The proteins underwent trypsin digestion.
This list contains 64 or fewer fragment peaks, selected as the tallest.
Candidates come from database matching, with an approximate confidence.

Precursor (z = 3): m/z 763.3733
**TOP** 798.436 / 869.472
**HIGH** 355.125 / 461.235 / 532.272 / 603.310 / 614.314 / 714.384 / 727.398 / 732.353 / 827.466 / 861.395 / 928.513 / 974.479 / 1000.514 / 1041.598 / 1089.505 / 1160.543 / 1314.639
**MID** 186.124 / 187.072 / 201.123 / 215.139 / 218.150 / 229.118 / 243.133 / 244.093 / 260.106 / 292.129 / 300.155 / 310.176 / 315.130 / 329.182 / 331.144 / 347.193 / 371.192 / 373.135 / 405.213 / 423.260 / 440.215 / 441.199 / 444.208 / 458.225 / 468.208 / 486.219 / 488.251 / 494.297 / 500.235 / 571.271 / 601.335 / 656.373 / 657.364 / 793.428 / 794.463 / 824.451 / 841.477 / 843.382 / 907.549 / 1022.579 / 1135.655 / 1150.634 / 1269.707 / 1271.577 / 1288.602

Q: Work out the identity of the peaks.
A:
y2 +AK: 218.150
y3 +E: 347.193
y4 +N: 461.235
y5 +A: 532.272
y6 +A: 603.310
y7 +E: 732.353
y8 +E: 861.395
y9 +L: 974.479
y10 +D: 1089.505
y11 +A: 1160.543
y12 +Q: 1288.602
b1 +[Carbamidomethyl]-K: 186.124
b5: 614.314
b6 +L: 727.398
b7 +A: 798.436
b8 +A: 869.472
b9 +M: 1000.514
b12 +QAD: 1314.639
y2-NH3: 201.123
y3-H2O: 329.182
y4-NH3: 444.208
y8-H2O: 843.382
y12-NH3: 1271.577
a8: 841.477
AD internal: 187.072
LE-CO internal: 215.139
DL internal: 229.118
LE internal: 243.133
NE internal: 244.093
MQ internal: 260.106
ADL internal: 300.155
QAD internal: 315.130
AMQ internal: 331.144
ADLA internal: 371.192

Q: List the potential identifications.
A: [Carbamidomethyl]-KLEADLAAMQADLEEAANEAK 85%